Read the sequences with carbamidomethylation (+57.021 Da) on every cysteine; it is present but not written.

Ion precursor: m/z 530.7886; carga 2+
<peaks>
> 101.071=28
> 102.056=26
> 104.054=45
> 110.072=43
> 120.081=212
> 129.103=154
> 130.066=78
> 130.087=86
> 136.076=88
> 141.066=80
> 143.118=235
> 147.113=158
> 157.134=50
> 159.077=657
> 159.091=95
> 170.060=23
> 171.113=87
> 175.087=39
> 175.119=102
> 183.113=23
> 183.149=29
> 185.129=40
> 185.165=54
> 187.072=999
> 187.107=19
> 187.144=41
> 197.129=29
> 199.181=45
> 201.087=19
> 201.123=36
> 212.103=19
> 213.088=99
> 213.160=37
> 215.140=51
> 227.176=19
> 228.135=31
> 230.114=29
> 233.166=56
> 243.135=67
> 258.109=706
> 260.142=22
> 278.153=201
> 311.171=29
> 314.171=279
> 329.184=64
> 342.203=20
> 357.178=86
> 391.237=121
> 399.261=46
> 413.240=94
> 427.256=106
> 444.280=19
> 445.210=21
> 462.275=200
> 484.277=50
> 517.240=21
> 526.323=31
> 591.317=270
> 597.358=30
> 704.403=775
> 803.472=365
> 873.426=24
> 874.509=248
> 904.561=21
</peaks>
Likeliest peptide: DAAVLEALMK, probability 99%
Elemental formula: C46H81N11O15S
Calculated monoisotopic mass: 1059.5634 Da
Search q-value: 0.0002
Protein: Intraflagellar transport protein 140 (Tb10.61.2260, Q388F5)
Protein positions: 888-897
Species: Trypanosoma brucei
Measured neutral mass: 1059.563 Da
Residues the ladder does not order: D1-A2
Annotated peaks: {"102.06": "immonium E", "104.05": "immonium M", "129.10": "y1-H2O", "130.09": "y1-NH3", "143.12": "int(AV-CO)", "147.11": "y1", "157.13": "int(AL-CO)", "159.08": "a2", "171.11": "int(AV)", "185.13": "int(AL)", "185.17": "int(VL-CO)", "187.07": "b2", "201.09": "int(EA)", "213.16": "int(VL)", "215.14": "int(LE-CO)", "230.11": "a3", "243.14": "int(LE)", "258.11": "b3", "260.14": "y2-H2O", "278.15": "y2", "314.17": "int(LEA)", "329.18": "a4", "342.20": "int(VLE)", "357.18": "b4", "391.24": "y3", "413.24": "int(AVLE)", "427.26": "int(LEAL)", "445.21": "int(EALM)", "462.28": "y4", "591.32": "y5", "704.40": "y6", "803.47": "y7", "874.51": "y8"}

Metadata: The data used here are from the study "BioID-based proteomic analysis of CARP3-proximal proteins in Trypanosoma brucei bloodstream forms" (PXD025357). In terms of species, the sample is from Trypanosoma brucei. Sample details: material: cells; time: bloodstream form. The proteins were cleaved with trypsin. Instrument used: Q Exactive. Peaks come from MaxQuant's processed lists, in which most multiply charged fragments are given as 1+.